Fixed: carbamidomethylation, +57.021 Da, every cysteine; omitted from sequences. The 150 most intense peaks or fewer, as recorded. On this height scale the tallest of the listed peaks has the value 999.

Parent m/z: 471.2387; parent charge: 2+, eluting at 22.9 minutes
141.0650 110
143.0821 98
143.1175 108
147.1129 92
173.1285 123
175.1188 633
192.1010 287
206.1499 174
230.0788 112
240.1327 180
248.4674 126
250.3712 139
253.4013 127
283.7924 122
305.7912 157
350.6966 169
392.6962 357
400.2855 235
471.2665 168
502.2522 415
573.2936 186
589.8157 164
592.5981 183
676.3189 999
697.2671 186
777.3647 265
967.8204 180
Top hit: AAPEAPETR
Match confidence: 0.98
Also possible: n/a
Calculated monoisotopic mass: 940.4614 Da
Backbone bonds with an ion: 5 of 8
Source protein: Nuclear receptor subfamily 0 group B member 1 (NR0B1, P51843)
Measured neutral mass: 940.463 Da
Order not fixed by the main ion series: P6-T8
Fragment annotation:
m/z 143.08: b2
m/z 175.12: y1
m/z 240.13: b3
m/z 502.25: y4
m/z 573.29: y5

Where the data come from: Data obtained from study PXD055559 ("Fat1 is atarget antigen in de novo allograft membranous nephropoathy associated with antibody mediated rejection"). Species: Homo sapiens. Recorded for this sample: material: kidney allograft glomeruli (laser-microdissected, FFPE). Proteolytic enzyme: trypsin. The experiment used Q Exactive as its mass spectrometer.